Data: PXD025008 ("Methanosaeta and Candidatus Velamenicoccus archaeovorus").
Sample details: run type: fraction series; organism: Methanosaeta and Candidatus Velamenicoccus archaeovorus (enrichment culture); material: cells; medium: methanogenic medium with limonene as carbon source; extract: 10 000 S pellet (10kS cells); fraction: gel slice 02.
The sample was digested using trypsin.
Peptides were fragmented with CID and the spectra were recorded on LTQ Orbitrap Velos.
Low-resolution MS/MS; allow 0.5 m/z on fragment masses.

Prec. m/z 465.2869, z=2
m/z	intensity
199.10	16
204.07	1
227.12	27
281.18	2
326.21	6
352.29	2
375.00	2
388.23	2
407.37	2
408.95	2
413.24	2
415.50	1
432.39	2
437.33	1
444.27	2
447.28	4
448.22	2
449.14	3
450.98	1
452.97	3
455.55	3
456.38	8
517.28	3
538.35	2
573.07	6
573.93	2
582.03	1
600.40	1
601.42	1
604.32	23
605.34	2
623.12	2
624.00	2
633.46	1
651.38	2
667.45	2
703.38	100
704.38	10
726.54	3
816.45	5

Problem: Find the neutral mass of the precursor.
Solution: The calculation (m/z − 1.00728) × 2 returns 928.559 Da.

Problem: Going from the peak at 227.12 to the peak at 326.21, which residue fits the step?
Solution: The separation is 99.09, consistent with valine (V) at residue mass 99.07.

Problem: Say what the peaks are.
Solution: {"199.10": "a_2", "227.12": "b_2", "326.21": "b_3", "352.29": "y_7^2", "456.38": "precursor-H2O^2", "517.28": "y_5", "604.32": "y_6", "605.34": "y_6 iso1", "703.38": "y_7", "704.38": "y_7 iso1", "726.54": "b_7", "816.45": "y_8"}

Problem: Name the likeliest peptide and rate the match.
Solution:
* ILVSELAGK - 99%

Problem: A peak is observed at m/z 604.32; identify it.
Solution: m/z 604.32: y_6, the last 6 residues (SELAGK), charge 1+.

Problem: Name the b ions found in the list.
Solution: b2, b3 and b7.

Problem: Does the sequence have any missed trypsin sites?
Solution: No site was missed.